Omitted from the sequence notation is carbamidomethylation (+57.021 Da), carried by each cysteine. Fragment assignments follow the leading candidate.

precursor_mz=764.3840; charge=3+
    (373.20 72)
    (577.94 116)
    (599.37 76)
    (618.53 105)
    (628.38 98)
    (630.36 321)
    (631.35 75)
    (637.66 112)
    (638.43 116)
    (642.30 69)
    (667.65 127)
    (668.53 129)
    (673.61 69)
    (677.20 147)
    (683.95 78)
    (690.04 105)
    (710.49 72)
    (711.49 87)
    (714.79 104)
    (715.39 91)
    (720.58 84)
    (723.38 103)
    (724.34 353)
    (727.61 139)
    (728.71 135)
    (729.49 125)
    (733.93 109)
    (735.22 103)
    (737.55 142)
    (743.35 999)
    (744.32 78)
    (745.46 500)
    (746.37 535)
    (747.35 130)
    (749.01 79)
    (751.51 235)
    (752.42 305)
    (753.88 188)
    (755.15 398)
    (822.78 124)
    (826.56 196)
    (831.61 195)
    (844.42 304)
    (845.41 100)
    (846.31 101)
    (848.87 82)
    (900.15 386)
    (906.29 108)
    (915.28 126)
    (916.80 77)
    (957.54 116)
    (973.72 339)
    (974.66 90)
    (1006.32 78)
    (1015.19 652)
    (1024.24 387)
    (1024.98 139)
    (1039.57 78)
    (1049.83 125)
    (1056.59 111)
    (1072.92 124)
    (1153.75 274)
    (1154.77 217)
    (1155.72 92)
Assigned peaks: no ion series assigned
Candidate peptides: no peptide assigned
Measured neutral mass: 2290.130 Da

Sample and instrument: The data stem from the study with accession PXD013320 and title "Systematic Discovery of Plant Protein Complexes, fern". This one is from Ceratopteris richardii. Sample details: run type: fraction series; material: frond extract; extract: native extract, size exclusion chromatography. Digestion was done with trypsin. Acquisition was done on Orbitrap Fusion. MS2 resolution: low (0.5 m/z tolerance).